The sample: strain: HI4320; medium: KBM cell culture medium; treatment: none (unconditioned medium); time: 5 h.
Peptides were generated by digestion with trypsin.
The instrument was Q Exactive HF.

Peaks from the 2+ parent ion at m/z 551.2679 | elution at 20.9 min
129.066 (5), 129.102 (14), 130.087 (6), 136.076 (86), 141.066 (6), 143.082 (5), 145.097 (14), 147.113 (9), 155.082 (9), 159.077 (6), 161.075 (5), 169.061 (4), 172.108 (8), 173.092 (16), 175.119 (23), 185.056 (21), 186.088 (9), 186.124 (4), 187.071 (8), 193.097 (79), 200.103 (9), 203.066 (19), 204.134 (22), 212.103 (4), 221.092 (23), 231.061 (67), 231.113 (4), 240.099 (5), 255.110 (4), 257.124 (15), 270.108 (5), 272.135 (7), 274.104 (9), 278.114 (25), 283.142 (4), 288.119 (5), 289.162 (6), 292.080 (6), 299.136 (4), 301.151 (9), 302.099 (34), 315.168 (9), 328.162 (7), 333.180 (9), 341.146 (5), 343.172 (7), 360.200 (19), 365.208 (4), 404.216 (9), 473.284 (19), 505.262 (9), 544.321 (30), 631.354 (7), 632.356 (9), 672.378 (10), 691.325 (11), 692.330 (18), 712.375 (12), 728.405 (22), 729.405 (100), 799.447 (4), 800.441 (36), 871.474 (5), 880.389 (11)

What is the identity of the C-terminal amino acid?
R, that is, arginine.

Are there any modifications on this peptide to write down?
No modifications to list.

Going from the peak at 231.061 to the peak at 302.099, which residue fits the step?
Measured gap 71.038 versus residue mass 71.037: a match to alanine (A).

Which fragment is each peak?
y1 (175.119); y2 (289.162); y3 (360.200); y4 (473.284); y5 (544.321); y6 (672.378); y7 (729.405); y7^2 (365.208); y8 (800.441); y9 (871.474); b2 (231.061); b3 (302.099); y2-NH3 (272.135); y3-NH3 (343.172); y7-NH3 (712.375); a2 (203.066); a3 (274.104); internal AG (129.066); internal AA (143.082); internal DA-CO (159.077); internal QA-CO (172.108); internal GQ (186.088); internal DA (187.071); internal QA (200.103); internal AGQ (257.124); internal AAGQ (328.162)

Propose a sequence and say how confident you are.
DDAAGQAIANR - 99%
Probably mixed in: GYGMGETAEGK, 2+, precursor 550.24. Ions: y1 (147.113); y2 (204.134); b2 (221.092); b3 (278.114); y3 (333.180); y4 (404.216); y5 (505.262); y7 (691.325)